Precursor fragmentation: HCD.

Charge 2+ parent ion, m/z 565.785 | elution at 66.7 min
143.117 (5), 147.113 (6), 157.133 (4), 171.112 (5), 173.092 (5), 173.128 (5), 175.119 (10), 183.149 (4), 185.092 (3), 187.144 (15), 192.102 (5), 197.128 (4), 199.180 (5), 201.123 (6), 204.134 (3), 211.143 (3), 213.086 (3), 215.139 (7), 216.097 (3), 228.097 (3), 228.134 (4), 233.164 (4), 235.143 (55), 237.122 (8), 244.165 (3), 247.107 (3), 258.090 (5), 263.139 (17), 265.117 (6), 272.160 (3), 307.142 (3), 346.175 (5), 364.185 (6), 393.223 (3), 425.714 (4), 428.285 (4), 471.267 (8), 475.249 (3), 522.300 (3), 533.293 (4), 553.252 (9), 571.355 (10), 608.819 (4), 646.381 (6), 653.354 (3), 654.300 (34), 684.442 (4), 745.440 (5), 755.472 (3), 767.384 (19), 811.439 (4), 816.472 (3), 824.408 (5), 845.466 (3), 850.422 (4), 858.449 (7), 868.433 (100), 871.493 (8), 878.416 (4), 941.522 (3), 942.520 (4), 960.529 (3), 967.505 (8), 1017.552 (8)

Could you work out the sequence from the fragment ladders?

Since the precursor at m/z 565.785 has charge 2+, its neutral mass is 1129.555 Da.

y ladder, read from the C-terminal end, beginning with water plus a proton (19.018):
y1 175.119: +156.101 = R
y3 393.223: +218.104 = perhaps A + F (order unknown)
y4 553.252: +160.029 = C(+57.02)
y5 654.300: +101.048 = T
y6 767.384: +113.084 = L/I
y7 868.433: +101.049 = T
y8 967.505: +99.072 = V
The gap from the last y ion to the whole peptide (MH+) is 163.06, which corresponds to Y

Stepping through the b ions from the N-terminus, beginning from a proton (1.007):
b2 263.139: +262.132 = perhaps V + Y (order unknown)
b3 364.185: +101.046 = T

Partial sequence: YVTLTC(+57.02)<gap 218.104>R. Each L may be isoleucine.

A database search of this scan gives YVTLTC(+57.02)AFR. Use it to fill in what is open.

The gap of 218.104 is AF, calculated 218.106.
Peptide mass: 1129.559 Da (calculated).

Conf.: almost certain, 99%
Interpreted peaks: 175.119 y1; 393.223 y3; 553.252 y4; 654.300 y5; 767.384 y6; 868.433 y7; 967.505 y8; 263.139 b2; 364.185 b3; 850.422 y7-H2O; 425.714 y7-H2O++; 475.249 y8-H2O++; 346.175 b3-H2O; 235.143 a2; 173.128 int(VT-CO); 187.144 int(TL-CO); 197.128 int(TL-H2O); 201.123 int(VT); 215.139 int(TL)